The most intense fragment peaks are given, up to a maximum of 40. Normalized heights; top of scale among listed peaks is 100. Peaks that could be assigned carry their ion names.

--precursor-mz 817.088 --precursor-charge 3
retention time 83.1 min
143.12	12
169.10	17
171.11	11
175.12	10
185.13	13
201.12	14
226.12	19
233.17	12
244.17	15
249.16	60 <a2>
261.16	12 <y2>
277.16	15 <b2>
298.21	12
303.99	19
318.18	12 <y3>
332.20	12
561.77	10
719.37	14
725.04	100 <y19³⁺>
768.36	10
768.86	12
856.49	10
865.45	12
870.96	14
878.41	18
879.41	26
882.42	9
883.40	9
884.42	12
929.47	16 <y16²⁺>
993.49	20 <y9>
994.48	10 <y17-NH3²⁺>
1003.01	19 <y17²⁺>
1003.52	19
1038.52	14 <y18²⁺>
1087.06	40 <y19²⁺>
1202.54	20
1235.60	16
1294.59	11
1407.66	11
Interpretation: YLPAFENVLK[Carbamidomethyl]SHGQDYLVGNK, probability 0.30; or YLPAFENVLKSH[Carbamidomethyl]GQDYLVGNK, probability 0.05
Positional isomers that this scan does not fully resolve.

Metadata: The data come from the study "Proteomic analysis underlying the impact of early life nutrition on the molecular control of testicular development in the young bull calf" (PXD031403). Sample: Bos taurus. Conditions of this sample: material: testes parenchyma. Digestion protease: trypsin. The instrument in this experiment was Q Exactive; ions were fragmented by HCD.